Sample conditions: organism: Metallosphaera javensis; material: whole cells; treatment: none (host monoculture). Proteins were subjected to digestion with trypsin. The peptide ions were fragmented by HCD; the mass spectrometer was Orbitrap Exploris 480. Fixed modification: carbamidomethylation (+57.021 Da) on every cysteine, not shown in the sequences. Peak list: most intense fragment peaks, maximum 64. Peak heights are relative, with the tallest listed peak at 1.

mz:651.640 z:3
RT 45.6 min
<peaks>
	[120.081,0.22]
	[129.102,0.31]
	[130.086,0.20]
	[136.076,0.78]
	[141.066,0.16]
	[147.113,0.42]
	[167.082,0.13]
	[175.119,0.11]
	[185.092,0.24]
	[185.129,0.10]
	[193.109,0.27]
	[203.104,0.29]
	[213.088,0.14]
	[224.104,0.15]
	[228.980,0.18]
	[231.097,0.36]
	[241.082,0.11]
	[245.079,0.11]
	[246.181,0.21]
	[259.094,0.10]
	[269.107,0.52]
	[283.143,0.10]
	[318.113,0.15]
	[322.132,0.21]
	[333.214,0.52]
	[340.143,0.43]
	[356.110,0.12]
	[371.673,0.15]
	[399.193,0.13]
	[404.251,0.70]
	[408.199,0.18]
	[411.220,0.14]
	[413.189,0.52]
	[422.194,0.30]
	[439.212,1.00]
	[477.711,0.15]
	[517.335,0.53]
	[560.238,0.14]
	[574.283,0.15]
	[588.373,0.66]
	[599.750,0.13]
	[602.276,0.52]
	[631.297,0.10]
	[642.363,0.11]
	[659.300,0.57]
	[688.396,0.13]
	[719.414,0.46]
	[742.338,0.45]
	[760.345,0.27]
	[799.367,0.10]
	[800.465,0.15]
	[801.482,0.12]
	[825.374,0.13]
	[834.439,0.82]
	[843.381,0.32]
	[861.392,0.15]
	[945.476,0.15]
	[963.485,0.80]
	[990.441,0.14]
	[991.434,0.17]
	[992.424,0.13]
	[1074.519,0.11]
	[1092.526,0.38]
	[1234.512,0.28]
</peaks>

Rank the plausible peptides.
{"HMAVYGTTEEDMALASVK": "confident"}

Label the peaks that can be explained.
147.113 [y1+ +K]; 246.181 [y2+ +V]; 333.214 [y3+ +S]; 404.251 [y4+ +A]; 517.335 [y5+ +L]; 588.373 [y6+ +A]; 719.414 [y7+ +M]; 834.439 [y8+ +D]; 963.485 [y9+ +E]; 1092.526 [y10+ +E]; 269.107 [b2+ +HM]; 340.143 [b3+ +A]; 439.212 [b4+ +V]; 602.276 [b5+ +Y]; 659.300 [b6+ +G]; 760.345 [b7+ +T]; 861.392 [b8+ +T]; 990.441 [b9+ +E]; 560.238 [b10++ +E]; 1234.512 [b11+ +D]; 129.102 [y1-H2O+]; 130.086 [y1-NH3+]; 945.476 [y9-H2O+]; 1074.519 [y10-H2O+]; 322.132 [b3-H2O+]; 742.338 [b7-H2O+]; 371.673 [b7-H2O++]; 843.381 [b8-H2O+]; 422.194 [b8-H2O++]; 411.220 [a4+]; 574.283 [a5+]; 185.092 [int. TT-H2O]; 185.129 [int. AL]; 203.104 [int. TT]; 213.088 [int. TE-H2O]; 231.097 [int. TE]; 241.082 [int. EE-H2O]; 245.079 [int. ED]; 259.094 [int. EE]; 318.113 [int. DMA]; 136.076 [Imm-Y]

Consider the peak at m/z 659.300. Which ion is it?
The peak at m/z 659.300 belongs to b6+, i.e. the first 6 residues (HMAVYG), charge 1+.